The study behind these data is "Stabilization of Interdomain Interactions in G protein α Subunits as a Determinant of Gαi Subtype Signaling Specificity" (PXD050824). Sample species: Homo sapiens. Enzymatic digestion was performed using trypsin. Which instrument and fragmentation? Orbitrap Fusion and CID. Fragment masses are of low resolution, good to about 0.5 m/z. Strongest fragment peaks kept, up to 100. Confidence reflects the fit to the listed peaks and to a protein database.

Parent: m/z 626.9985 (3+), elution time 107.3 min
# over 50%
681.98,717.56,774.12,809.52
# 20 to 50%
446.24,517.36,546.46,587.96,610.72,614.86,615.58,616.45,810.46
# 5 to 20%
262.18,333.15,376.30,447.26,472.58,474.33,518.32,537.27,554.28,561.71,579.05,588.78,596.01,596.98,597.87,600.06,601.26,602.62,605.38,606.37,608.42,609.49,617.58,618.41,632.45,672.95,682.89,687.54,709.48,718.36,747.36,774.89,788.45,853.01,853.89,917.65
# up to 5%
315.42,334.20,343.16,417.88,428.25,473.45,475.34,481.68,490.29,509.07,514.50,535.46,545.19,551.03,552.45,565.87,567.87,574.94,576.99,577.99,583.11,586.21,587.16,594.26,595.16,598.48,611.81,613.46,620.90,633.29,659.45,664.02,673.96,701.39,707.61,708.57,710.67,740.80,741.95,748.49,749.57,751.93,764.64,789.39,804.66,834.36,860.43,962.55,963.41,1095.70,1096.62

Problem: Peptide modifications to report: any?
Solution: Yes. Present: a TMT 6/10/11-plex tag on the N-terminus.

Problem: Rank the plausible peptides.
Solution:
  (+229.16)-MITGDSQETAVAIASR (0.99)

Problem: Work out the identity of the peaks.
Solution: 262.18: y2; 333.15: y3; 446.24: y4; 474.33: b2; 475.34: b2 13C; 517.36: y5; 518.32: y5 13C; 546.46: b8++; 587.96: b9-H2O++; 596.98: b9++; 616.45: y6; 617.58: y6 13C; 632.45: b4 or b10++; 681.98: b11++; 687.54: y7; 717.56: b12++; 747.36: b5; 748.49: b5 13C; 774.12: b13++; 788.45: y8; 789.39: y8 13C; 809.52: b14++; 834.36: b6; 853.01: b15++; 917.65: y9; 962.55: b7; 963.41: b7 13C

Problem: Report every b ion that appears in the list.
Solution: b2, b5, b6, b7, b8, b9, b11, b12, b13, b14 and b15.